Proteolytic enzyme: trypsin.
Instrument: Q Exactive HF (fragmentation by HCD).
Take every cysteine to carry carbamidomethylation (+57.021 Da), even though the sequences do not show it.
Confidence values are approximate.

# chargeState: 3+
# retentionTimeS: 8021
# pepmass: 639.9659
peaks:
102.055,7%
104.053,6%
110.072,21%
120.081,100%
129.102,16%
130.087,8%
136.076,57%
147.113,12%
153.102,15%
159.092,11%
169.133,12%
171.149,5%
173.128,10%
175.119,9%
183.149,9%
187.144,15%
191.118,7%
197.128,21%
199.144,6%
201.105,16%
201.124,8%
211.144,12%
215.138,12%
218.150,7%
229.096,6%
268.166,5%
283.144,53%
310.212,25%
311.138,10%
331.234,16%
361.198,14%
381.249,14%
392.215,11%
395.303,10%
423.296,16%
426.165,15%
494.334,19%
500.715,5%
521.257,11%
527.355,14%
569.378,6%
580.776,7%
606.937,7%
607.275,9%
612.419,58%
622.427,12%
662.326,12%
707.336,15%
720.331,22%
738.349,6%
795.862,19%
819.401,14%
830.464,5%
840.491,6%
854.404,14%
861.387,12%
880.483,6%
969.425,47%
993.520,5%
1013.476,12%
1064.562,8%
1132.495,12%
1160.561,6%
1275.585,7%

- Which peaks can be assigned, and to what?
  y1 +R 175.119
y2 +W 361.198
y5 +TEE 720.331
y6 +V 819.401
y8 +GH 1013.476
y9++ +F 580.776
y10 +D 1275.585
y12++ +TV 738.349
y13++ +N[+0.9840] 795.862
y14++ +M 861.387
y15+++ +P 606.937
b2 +VP 197.128
b4-NH3 426.165
a2 169.133
imm(E) 102.055
imm(M) 104.053
imm(H) 110.072
imm(F) 120.081
imm(W) 159.092
y15+++ M+1 607.275

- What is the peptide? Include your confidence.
  VPMN[+0.9840]TVDFGHVTEEWR
Reliability: 99%
Other possibilities: none found